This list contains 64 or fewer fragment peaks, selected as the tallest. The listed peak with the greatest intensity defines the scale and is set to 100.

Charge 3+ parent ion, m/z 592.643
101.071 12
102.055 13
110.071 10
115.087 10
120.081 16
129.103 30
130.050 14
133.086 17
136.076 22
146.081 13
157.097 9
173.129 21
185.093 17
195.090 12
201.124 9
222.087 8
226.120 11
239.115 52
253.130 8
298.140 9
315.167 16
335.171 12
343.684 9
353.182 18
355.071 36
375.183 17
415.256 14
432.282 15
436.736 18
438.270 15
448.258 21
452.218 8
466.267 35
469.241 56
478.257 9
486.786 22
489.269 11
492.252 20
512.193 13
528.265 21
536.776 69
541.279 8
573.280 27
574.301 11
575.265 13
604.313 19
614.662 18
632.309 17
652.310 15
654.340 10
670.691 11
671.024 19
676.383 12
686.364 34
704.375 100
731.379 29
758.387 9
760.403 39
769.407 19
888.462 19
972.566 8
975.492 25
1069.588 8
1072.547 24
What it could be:
1. THPPASLPSQKYPGPQA (99%)
Share of listed intensity explained: 62% | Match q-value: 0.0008 | Protein match: Chromogranin-A (CHGA, P10645) | Position in protein: 183-199 | Neutral mass: 1774.907 Da
Fragment assignments: {"b7+": 704.375, "y10++": 536.776, "y5+": 469.241, "b2+": 239.115, "y7+": 760.403, "internal PPASL": 466.267, "b7-H2O+": 686.364, "b14++": 731.379, "b6-H2O+": 573.280, "y9+": 975.492, "y10+": 1072.547, "immonium Y": 136.076, "internal SL-CO": 173.129, "y10-NH3++": 528.265, "y15++": 769.407, "b9+": 888.462, "internal PSQKY": 604.313, "internal PPAS": 353.182, "y6+": 632.309, "internal PS": 185.093, "y3+": 315.167, "immonium Q": 101.071, "a7+": 676.383, "internal PQ": 226.120, "immonium H": 110.071, "b12++": 654.340, "b7-H2O++": 343.684, "internal SL": 201.124, "y3-NH3+": 298.140, "internal PS-CO": 157.097, "y5-NH3+": 452.218}

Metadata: The sample is from Homo sapiens. Conditions of this sample: genotype: wild type. Protease digestion: not performed. Spectrometer: Orbitrap Exploris 480.